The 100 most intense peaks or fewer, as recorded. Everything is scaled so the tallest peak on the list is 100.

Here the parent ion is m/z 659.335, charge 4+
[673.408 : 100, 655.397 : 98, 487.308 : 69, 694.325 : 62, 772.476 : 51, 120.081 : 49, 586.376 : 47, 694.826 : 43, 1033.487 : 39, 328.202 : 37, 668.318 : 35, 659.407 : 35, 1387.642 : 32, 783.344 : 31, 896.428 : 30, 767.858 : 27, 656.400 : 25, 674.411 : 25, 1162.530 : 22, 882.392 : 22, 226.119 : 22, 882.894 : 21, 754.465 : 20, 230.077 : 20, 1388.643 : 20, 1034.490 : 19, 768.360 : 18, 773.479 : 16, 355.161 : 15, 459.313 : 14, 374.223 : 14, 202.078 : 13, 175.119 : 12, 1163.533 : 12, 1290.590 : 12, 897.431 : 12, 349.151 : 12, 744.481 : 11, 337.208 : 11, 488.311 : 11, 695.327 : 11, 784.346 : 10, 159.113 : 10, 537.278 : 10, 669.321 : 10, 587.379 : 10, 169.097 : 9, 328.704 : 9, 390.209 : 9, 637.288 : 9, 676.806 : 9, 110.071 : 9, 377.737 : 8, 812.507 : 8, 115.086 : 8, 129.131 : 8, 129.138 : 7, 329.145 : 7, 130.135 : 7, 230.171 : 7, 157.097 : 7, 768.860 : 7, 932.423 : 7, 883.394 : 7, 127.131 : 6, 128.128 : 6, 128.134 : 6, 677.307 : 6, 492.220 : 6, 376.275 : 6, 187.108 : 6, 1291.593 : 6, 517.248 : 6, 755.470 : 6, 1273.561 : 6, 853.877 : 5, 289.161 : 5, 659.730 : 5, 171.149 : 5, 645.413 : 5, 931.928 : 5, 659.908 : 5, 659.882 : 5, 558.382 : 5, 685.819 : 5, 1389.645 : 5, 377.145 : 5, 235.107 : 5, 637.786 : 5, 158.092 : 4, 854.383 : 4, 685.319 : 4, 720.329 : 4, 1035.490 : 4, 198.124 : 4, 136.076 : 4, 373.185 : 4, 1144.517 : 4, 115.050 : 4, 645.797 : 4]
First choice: [TMT6plex]-SGIVSVVGGDFPQEHLDMFTNR [almost certain, 99%]
Modified residues: a TMT 6/10/11-plex tag on the N-terminus
Theoretical neutral mass: 2633.3111 Da
Explained intensity: 88%
Protein: Sugar kinase (EG352_21225, A0A1Z3VXE8)
Residues: 43-64
Neutral mass: 2633.311 Da
What each peak is:
y1 +R: 175.119
y2 +N: 289.161
y3 +T: 390.209
y4 +F: 537.278
y5 +M: 668.318
y6 +D: 783.344
y7 +L: 896.428
y8 +H: 1033.487
y8++: 517.248
y9 +E: 1162.530
y10 +Q: 1290.590
y10++: 645.797
y11 +P: 1387.642
y11++: 694.325
y12++ +F: 767.858
y14++ +GD: 853.877
y15++ +G: 882.392
y16++ +V: 931.928
b2 +[TMT6plex]-SG: 374.223
b3 +I: 487.308
b4 +V: 586.376
b5 +S: 673.408
b6 +V: 772.476
y1-NH3: 158.092
y3-NH3: 373.185
y9-H2O: 1144.517
y10-NH3: 1273.561
y10-NH3++: 637.288
y11-H2O++: 685.319
b5-H2O: 655.397
b6-H2O: 754.465
a3: 459.313
a4: 558.382
a5: 645.413
a6: 744.481
int GG: 115.050
int VG: 157.097
int VS-CO: 159.113
int VS-H2O: 169.097
int VS: 187.108
int PQ-CO: 198.124
int PQ: 226.119
int GGD: 230.077
int VGGD: 329.145
int PQE: 355.161
int GGDF: 377.145
int PQEH: 492.220
int PQEHLD: 720.329
immonium H: 110.071
immonium F: 120.081
cleaved tag: 230.171
tag reporter: 127.131
tag reporter: 128.128
tag reporter: 128.134
tag reporter: 129.131
tag reporter: 129.138
tag reporter: 130.135
b3 isotope: 488.311
b4 isotope: 587.379
y10-NH3++ isotope: 637.786
b5-H2O isotope: 656.400
y5 isotope: 669.321
b5 isotope: 674.411
y11-H2O++ isotope: 685.819
y11++ isotope: 694.826
y11++ 2nd isotope: 695.327
b6-H2O isotope: 755.470
y12++ isotope: 768.360
y12++ 2nd isotope: 768.860
b6 isotope: 773.479
y6 isotope: 784.346
y14++ isotope: 854.383
y15++ isotope: 882.894
y15++ 2nd isotope: 883.394
y7 isotope: 897.431
y16++ isotope: 932.423
y8 isotope: 1034.490
y8 2nd isotope: 1035.490
y9 isotope: 1163.533
y10 isotope: 1291.593
y11 isotope: 1388.643
y11 2nd isotope: 1389.645

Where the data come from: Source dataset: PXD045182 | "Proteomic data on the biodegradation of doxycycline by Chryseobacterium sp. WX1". Origin (species): Chryseobacterium sp. P567. Experimental condition: strain: WX1; material: cells; time: 24 h; medium: doxycycline degradation medium. The enzyme used for digestion was trypsin. Peptides were fragmented with HCD and the spectra were recorded on Orbitrap Exploris 480.